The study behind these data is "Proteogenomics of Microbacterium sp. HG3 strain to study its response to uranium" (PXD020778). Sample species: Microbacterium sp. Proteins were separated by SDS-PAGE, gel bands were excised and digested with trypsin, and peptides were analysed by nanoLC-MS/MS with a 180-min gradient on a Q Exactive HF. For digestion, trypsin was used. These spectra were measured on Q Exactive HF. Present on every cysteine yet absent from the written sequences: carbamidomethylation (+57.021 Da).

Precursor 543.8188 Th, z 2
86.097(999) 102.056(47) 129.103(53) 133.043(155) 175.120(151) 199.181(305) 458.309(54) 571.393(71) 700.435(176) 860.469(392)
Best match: ILCELAVLR, near certain, 99%
Error: -3.4 ppm | Explained intensity: 98% | Bonds covered: 5 of 8 | Observed mass: 1085.623 Da | Stretches of unproven order: A6-L8
Ion assignments: 86.097 is imm. L/I; 102.056 is imm. E; 133.043 is imm. C(cam); 175.120 is y1+; 199.181 is a2+; 458.309 is y4+; 571.393 is y5+; 700.435 is y6+; 860.469 is y7+